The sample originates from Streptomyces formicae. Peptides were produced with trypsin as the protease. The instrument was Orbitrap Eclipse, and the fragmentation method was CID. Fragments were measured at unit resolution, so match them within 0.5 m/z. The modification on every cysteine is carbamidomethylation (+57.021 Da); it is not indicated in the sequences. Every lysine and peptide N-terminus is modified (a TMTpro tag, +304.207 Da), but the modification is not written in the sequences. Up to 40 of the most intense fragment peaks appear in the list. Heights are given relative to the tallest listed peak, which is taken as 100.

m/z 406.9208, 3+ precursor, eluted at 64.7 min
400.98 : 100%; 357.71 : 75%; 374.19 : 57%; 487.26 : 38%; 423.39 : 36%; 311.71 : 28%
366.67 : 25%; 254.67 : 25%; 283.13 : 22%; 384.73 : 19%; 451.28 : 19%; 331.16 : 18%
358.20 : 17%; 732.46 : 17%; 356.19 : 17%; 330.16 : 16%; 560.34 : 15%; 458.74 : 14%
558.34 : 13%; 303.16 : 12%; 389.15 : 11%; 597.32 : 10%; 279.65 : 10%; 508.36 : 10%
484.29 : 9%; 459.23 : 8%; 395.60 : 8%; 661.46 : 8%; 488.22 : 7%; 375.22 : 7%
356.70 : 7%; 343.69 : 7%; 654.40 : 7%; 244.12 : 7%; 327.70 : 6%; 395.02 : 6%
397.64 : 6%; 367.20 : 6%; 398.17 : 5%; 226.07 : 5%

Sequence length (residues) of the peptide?
The peptide is 9 residues long.

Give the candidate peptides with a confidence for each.
* AALTALAQR	confident, 99%

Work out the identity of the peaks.
400.98 precursor-H2O 3+ | 357.71 b5-H2O 2+ | 374.19 y3 | 487.26 y4 | 423.39 b6 2+ | 366.67 b5 2+ | 331.16 b4 2+ | 732.46 b5 | 356.19 y3-H2O | 330.16 y6 2+ | 560.34 b3 | 458.74 b7 2+ | 558.34 y5 | 303.16 y2 | 279.65 y5 2+ | 661.46 b4 | 488.22 y4 isotope | 375.22 y3 isotope | 244.12 y4 2+

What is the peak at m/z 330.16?
m/z 330.16 = y6 2+; the last 6 residues (TALAQR), charge 2+.

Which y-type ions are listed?
y2, y3, y4, y5 and y6.

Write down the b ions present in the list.
b3, b4, b5, b6 and b7.

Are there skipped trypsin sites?
None were missed.